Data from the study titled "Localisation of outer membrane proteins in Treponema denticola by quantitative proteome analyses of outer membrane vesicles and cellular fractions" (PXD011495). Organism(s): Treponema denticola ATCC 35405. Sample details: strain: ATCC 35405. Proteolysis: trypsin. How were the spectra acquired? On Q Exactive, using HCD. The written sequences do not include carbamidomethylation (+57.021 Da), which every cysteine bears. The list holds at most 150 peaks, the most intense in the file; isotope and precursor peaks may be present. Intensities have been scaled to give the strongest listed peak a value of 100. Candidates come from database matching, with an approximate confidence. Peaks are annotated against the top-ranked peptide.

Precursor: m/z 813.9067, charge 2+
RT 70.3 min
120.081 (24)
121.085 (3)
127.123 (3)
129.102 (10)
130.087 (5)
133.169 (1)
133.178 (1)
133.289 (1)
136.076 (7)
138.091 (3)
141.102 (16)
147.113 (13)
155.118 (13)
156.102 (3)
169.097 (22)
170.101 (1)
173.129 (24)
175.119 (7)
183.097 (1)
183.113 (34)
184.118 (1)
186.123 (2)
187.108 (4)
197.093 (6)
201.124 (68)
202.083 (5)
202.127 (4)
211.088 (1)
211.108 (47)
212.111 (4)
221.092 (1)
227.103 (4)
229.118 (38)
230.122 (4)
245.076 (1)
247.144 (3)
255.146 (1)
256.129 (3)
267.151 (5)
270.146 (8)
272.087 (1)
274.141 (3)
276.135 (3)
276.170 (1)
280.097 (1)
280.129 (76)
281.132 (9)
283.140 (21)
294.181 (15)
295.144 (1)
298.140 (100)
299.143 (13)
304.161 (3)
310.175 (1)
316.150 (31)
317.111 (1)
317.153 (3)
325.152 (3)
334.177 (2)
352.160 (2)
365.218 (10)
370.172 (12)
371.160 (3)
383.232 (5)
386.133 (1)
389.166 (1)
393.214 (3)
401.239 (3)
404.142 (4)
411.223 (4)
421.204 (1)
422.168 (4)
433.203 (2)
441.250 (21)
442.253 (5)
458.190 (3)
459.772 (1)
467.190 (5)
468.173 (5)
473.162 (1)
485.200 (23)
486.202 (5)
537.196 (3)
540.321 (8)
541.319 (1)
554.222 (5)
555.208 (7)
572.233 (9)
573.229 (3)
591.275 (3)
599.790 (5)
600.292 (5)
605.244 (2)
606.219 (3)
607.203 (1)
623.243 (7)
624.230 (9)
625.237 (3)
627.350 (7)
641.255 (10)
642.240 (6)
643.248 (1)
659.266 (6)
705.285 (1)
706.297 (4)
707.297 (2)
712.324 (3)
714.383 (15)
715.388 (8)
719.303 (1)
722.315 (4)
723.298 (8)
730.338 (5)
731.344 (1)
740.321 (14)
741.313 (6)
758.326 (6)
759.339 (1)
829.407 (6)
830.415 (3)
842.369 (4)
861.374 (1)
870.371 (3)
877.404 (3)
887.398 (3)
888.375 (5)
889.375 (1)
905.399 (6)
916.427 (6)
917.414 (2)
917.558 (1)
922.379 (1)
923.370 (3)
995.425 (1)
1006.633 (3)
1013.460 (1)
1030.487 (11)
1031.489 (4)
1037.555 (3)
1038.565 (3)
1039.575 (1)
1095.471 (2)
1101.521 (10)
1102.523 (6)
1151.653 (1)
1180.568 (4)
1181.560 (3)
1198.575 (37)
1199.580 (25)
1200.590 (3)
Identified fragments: 120.081: imm F | 121.085: imm F 13C | 129.102: y1-18 | 130.087: y1-17 | 141.102: int(PA-28) | 147.113: y1 | 169.097: int(PA) | 170.101: int(PA) 13C | 187.108: int(VS) | 201.124: a2 | 202.083: int(NS) | 202.127: a2 13C | 211.108: b2-18 | 212.111: b2-18 13C | 229.118: b2 | 230.122: b2 13C | 247.144: int(VF) | 256.129: int(SSV-18) | 267.151: int(FF-28) | 274.141: int(SSV) | 276.170: y2-18 | 283.140: int(PAN) | 294.181: y2 | 295.144: int(FF) | 298.140: b3-18 | 299.143: b3-18 13C | 316.150: b3 | 317.111: int(NSD) | 317.153: b3 13C | 334.177: int(SVF) | 370.172: int(PANS) | 389.166: int(DSSV) | 404.142: int(NSDS) | 411.223: b4-18 | 441.250: y3 | 442.253: y3 13C | 485.200: int(PANSD) | 486.202: int(PANSD) 13C | 540.321: y4 | 541.319: y4 13C | 572.233: int(PANSDS) | 591.275: y11-17^2+ | 599.790: y11^2+ | 600.292: y11^2+ 13C | 627.350: y5 | 714.383: y6 | 715.388: y6 13C | 829.407: y7 | 830.415: y7 13C | 1013.460: y9-17 | 1030.487: y9 | 1031.489: y9 13C | 1101.521: y10 | 1102.523: y10 13C | 1180.568: y11-18 | 1198.575: y11 | 1199.580: y11 13C | 1200.590: y11 13C2
Peptide: EVSIPANSDSSVFFK, 0.99
Mods: none
Theoretical neutral mass: 1625.7937 Da
Mass error: +3.2 ppm
Explained intensity: 61%
Bond coverage: 12 of 14
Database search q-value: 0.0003
Species: Treponema denticola
Observed mass: 1625.799 Da
Order taken from the database: E1-V2, N7-S8